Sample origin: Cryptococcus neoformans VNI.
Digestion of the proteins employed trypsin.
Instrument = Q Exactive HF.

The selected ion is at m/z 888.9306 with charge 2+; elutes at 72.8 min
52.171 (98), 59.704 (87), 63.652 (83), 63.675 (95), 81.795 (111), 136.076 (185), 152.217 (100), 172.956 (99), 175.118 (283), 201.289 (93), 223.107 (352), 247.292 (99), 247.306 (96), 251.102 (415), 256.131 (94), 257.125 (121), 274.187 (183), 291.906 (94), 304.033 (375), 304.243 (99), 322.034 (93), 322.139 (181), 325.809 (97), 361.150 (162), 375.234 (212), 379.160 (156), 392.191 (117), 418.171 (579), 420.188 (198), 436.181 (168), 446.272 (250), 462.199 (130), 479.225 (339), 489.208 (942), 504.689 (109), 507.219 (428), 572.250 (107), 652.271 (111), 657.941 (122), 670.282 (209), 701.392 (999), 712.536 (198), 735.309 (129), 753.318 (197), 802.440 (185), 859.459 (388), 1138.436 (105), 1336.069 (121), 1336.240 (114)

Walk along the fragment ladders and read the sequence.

The neutral mass calculated from the precursor m/z 888.9306 and charge 2+ is 1775.847 Da.

Take water plus a proton (19.018) as the start and read the y series from the C-terminus:
y1 175.118: +156.100 = R
y2 274.187: +99.069 = V
y3 375.234: +101.047 = T
y4 446.272: +71.038 = A
y? 701.392: +255.120 = a gap of unknown composition
y? 802.440: +101.048 = T
y? 859.459: +57.019 = G
Step from the final y ion to the whole peptide (MH+): 917.39 = a gap of unknown composition

The b series is read from the N-terminus and starts from a proton (1.007):
b2 251.102: +250.095 = possibly S + Y
b3 322.139: +71.037 = A
b4 379.160: +57.021 = G
b5 436.181: +57.021 = G
b6 507.219: +71.038 = A
b7 670.282: +163.063 = Y

Across the two ladders, b 670.282 to the complement of y 859.459: 248.12 = possibly F + T

Sequence with mass gaps: [250.095]AGGAY[248.12]GT[255.120]ATVR.

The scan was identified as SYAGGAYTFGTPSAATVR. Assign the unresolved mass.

250.095 = SY (calculated 250.095)
248.12 = TF (calculated 248.116)
255.120 = PSA (calculated 255.122)
Peptide mass: 1775.848 Da (calculated).

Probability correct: 0.99
Peak assignments: imm. Y (136.08), y1 (175.12), a2 (223.11), b2 (251.10), internal AGGA (257.13), y2 (274.19), b3 (322.14), b4-H2O (361.15), y3 (375.23), b4 (379.16), b5-H2O (418.17), b5 (436.18), y4 (446.27), a6 (479.23), b6-H2O (489.21), b6 (507.22), b7-H2O (652.27), b7 (670.28), y7 (701.39), b8-H2O (753.32), y8 (802.44), y9 (859.46)